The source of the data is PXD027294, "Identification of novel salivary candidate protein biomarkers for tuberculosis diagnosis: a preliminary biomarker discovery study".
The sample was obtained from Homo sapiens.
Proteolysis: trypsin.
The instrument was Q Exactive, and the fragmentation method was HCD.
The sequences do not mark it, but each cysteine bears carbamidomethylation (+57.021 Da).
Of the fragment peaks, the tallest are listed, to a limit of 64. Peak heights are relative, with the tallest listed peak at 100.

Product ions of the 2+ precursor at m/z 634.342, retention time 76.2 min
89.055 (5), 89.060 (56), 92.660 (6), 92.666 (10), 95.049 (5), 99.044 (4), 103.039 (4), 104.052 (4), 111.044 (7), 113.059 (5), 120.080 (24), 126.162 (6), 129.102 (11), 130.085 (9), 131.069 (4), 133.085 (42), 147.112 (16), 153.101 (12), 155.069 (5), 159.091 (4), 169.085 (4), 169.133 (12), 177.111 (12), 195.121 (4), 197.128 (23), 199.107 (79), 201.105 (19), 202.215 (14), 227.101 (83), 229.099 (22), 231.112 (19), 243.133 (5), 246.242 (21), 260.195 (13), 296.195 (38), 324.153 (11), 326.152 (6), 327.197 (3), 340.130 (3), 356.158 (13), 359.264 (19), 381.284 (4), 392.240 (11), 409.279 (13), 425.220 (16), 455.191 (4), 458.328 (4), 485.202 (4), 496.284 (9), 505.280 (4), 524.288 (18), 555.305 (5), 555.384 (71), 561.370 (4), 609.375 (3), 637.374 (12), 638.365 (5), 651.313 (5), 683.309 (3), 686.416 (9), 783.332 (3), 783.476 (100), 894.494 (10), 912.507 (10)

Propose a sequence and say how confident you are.
  (-17.03)-QFPEPMPVVLK, near certain

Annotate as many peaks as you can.
147.112 is y1 +K, 260.195 is y2 +L, 359.264 is y3 +V, 458.328 is y4 +V, 555.384 is y5 +P, 686.416 is y6 +M, 783.476 is y7 +P, 392.240 is y7^2+, 912.507 is y8 +E, 505.280 is y9^2+ +P, 356.158 is b3 +(-17.03)-QFP, 485.202 is b4 +E, 129.102 is y1-H2O, 130.085 is y1-NH3, 894.494 is y8-H2O, 496.284 is y9-H2O^2+, 231.112 is a2, 296.195 is int(PVV), 324.153 is int(PEP), 326.152 is int(PMP), 409.279 is int(PVVL), 425.220 is int(PMPV), 455.191 is int(PEPM), 524.288 is int(PMPVV), 637.374 is int(PMPVVL), 651.313 is int(PEPMPV), 104.052 is M immonium, 120.080 is F immonium